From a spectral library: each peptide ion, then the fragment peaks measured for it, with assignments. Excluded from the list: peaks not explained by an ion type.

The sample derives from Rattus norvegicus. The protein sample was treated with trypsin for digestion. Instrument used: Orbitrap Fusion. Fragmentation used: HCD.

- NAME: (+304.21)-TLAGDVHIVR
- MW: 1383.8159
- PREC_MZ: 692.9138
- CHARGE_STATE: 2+
mass,Relative,Ion
158.0922,48,y1-17
175.1189,405,y1
223.1552,50,int HI-28
237.1345,114,int VH
251.1500,55,int HI
274.1872,69,y2
305.2142,133,tag ion
350.2185,151,int VHI
370.2445,33,y3-17
387.2713,59,y3
406.2619,204,b1
449.2872,31,int VHIV
499.7826,271,b7^2
507.3033,86,y4-17
519.3456,88,b2
524.3297,98,y4
556.3246,52,b8^2
590.3832,60,b3
605.8587,34,b9^2
606.3712,56,y5-17
623.3982,1000,y5
683.9101,48,prec-18^2
721.3984,32,y6-17
738.4261,33,y6
762.4310,400,b5
795.4459,59,y7
833.5038,28,a6
861.4994,290,b6
866.4832,102,y8
979.5671,87,y9
998.5572,70,b7
END
How sure: 0.99

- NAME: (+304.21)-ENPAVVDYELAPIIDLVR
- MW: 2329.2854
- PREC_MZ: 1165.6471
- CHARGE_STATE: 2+
mass,Relative,Ion
175.1189,588,y1
183.1489,94,int PI-28
211.1443,87,int PI
257.1603,101,y2-17
305.2144,464,tag ion
387.2715,965,y3
406.2620,303,a1
408.1410,89,int DYE
434.2568,767,b1
439.2541,141,int PIID
520.3053,138,a2
548.2996,1000,b2
645.3521,261,b3
688.3961,218,a4
716.3895,628,b4
787.4628,174,a5
815.4578,592,b5
825.5186,573,y7
896.5513,180,y8
914.5256,200,b6
1009.6413,315,y9
1011.5474,106,b7-18
1029.5537,339,b7
1138.6814,155,y10
1157.1345,177,prec-17^2
1301.7428,795,y11
1321.6533,127,b9
1416.7701,262,y12
1434.7374,127,b10
1505.7740,193,b11
1515.8395,460,y13
1614.9100,188,y14
1782.9996,274,y16
END
How sure: 0.99

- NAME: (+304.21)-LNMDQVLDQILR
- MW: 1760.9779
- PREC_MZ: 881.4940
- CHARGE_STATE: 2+
mass,Relative,Ion
158.0923,70,y1-17
175.1190,459,y1
228.1341,78,int QV
244.0926,67,int DQ
305.2144,312,tag ion
357.1767,59,int LDQ
390.3033,166,a1
418.2985,265,b1
456.2459,51,int DQVL
511.3355,79,y4-18
512.3188,85,y4-17
529.3455,1000,y4
532.3417,140,b2
644.3746,52,y5
663.3818,65,b3
757.4568,85,y6
778.4084,194,b4
856.5200,61,y7
906.4668,182,b5
967.5619,74,y8-17
984.5825,466,y8
1005.5346,132,b6
1099.6077,51,y9
1233.6442,114,b8
1344.6932,159,y11
END
How sure: 0.99

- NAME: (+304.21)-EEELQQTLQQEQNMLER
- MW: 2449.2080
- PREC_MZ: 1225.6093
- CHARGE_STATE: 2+
mass,Relative,Ion
158.0923,82,y1-17
175.1189,801,y1
243.1084,134,int QN
257.1241,80,int QQ
304.1619,156,y2
305.2141,528,tag ion
406.2618,272,a1
417.2450,109,y3
434.2567,1000,b1
535.3047,138,a2
548.2857,187,y4
563.2991,753,b2
645.3029,125,y5-17
662.3275,276,y5
664.3471,301,a3
692.3414,930,b3
777.4294,132,a4
790.3867,586,y6
805.4260,450,b4
905.4865,116,a5
919.4305,243,y7
933.4838,626,b5
1047.4872,222,y8
1061.5421,177,b6
1144.5741,136,b7-18
1158.5232,92,y9-17
1162.5885,139,b7
1163.5948,164,b7+i
1175.5459,327,y9
1217.1045,170,prec-17^2
1257.6680,137,b8-18
1288.6304,179,y10
1289.6315,227,y10+i
1389.6737,150,y11
1390.6770,225,y11+i
1403.7422,87,b9
1404.7354,121,b9+i
1500.7227,89,y12-17
1517.7275,114,y12
1518.7363,161,y12+i
1758.8795,138,y14
END
How sure: 0.99